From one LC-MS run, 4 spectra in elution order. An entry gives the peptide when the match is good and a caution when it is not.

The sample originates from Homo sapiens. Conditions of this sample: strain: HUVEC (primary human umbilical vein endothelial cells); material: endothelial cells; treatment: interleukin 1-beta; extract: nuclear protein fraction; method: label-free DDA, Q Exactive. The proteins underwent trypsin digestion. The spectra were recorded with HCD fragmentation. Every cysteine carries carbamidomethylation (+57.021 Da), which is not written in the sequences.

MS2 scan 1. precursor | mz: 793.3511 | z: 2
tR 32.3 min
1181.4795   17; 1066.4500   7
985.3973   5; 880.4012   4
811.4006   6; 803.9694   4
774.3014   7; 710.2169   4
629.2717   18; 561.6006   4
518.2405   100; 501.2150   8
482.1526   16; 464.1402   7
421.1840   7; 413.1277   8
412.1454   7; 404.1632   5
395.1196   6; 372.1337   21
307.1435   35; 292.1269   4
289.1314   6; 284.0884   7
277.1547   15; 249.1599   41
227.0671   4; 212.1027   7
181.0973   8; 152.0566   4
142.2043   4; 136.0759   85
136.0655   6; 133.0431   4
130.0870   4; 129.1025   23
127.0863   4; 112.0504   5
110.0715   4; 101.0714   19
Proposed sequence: IYQN[Deamidated]GESFQPNCK
Posterior probability: 99%
Other possibilities: n/a
Explained intensity: 78%
From protein: CCN family member 1 (CCN1, O00622)
Order not fixed by the main ion series: I1-Y2, G5-E6, S7-Q9, C12-K13
Fragment assignments: 101.0714 Q immonium | 129.1025 y1-H2O | 130.0870 y1-NH3 | 133.0431 C(cam) immonium | 136.0759 Y immonium | 212.1027 internal-PN | 249.1599 a2 | 277.1547 b2 | 289.1314 y2-H2O | 292.1269 internal-YQ | 307.1435 y2 | 372.1337 internal-PNC | 404.1632 y3-NH3 | 421.1840 y3 | 501.2150 y4-NH3 | 518.2405 y4 | 629.2717 y5-NH3 | 880.4012 y7 | 1066.4500 y9 | 1181.4795 y10

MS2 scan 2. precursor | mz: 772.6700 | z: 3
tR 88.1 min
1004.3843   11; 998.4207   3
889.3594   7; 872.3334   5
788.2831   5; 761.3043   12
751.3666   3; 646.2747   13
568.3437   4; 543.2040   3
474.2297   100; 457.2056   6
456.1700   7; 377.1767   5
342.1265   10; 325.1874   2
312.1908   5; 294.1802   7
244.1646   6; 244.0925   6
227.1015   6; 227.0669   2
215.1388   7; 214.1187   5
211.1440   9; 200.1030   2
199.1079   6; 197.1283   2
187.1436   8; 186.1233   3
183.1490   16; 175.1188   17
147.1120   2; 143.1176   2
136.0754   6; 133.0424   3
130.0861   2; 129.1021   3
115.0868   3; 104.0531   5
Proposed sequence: LTPLPEDNSMN[Deamidated]VDQDGDPSDR
Posterior probability: 45%
Other possibilities: LTPLPEDN[Deamidated]SMNVDQDGDPSDR (45%)
The doubt is over which residue is modified.
From protein: DNA-dependent protein kinase catalytic subunit (PRKDC, P78527)
Fragment assignments for the first candidate: 104.0531 M immonium | 175.1188 y1 | 183.1490 internal-PL-CO | 187.1436 a2 | 197.1283 b2-H2O | 199.1079 internal-TP | 211.1440 internal-PL | 215.1388 b2 | 227.1015 internal-PE | 244.0925 internal-DQ | 294.1802 b3-H2O | 312.1908 b3 | 342.1265 internal-PED | 377.1767 y3 | 456.1700 internal-PEDN | 457.2056 y4-NH3 | 474.2297 y4 | 543.2040 internal-PEDNS | 646.2747 y6 | 761.3043 y7 | 872.3334 y8-NH3 | 889.3594 y8 | 1004.3843 y9

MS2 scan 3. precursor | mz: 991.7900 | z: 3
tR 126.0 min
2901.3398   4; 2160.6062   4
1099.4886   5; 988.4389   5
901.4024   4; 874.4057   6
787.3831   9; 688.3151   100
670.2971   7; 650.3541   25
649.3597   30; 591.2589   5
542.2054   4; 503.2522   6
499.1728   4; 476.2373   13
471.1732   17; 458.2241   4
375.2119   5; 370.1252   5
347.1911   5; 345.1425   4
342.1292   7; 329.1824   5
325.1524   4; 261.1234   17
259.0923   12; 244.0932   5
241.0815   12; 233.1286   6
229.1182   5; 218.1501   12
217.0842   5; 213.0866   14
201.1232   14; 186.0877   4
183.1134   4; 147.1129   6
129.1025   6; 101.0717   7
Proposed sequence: Q[Deamidated]EEESLGQVTDQVEVNAQNSVPDEEAK
Posterior probability: 65%
Other possibilities: QEEESLGQVTDQVEVNAQNSVPDEEAK via the M+1 peak (10%); QEEESLGQVTDQVEVN[Deamidated]AQNSVPDEEAK (5%)
Fragment assignments for the first candidate: 101.0717 Q immonium | 129.1025 y1-H2O | 147.1129 y1 | 186.0877 internal-GQ | 201.1232 y2-NH3 | 213.0866 internal-PD | 218.1501 y2 | 229.1182 internal-VE | 241.0815 b2-H2O | 244.0932 internal-DQ | 259.0923 b2 | 329.1824 y3-H2O | 342.1292 internal-PDE | 345.1425 internal-TDQ | 347.1911 y3 | 370.1252 b3-H2O | 458.2241 y4-H2O | 471.1732 internal-PDEE | 476.2373 y4 | 499.1728 b4-H2O | 542.2054 internal-PDEEA | 591.2589 y5 | 670.2971 y6-H2O | 688.3151 y6 | 787.3831 y7 | 874.4057 y8 | 1099.4886 y10-NH3

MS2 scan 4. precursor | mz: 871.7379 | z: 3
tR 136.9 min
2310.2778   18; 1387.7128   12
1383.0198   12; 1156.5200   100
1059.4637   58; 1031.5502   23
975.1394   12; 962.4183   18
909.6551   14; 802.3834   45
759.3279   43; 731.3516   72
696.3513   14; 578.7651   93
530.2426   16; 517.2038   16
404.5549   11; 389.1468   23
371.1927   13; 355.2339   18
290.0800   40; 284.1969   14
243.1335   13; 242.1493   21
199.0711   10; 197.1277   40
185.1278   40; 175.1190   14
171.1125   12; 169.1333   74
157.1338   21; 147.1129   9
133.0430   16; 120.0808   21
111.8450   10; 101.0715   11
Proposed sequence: CEVQLELQPVCTPPCAPEAVCR
Posterior probability: 90%
Other possibilities: n/a
Explained intensity: 74%
From protein: Stabilin-1 (STAB1, Q9NY15)
Order not fixed by the main ion series: C1-E2, L5-E6, L7-T12, P17-C21
Fragment assignments: 101.0715 Q immonium | 133.0430 a1 | 169.1333 internal-PV-CO | 171.1125 internal-AV | 175.1190 y1 | 197.1277 internal-PV | 242.1493 internal-QL | 243.1335 internal-LE | 290.0800 b2 | 371.1927 internal-QLE | 389.1468 b3 | 517.2038 b4 | 530.2426 y9++ | 578.7651 y10++ | 731.3516 y6 | 759.3279 b6 | 802.3834 y7 | 962.4183 y8 | 1059.4637 y9 | 1156.5200 y10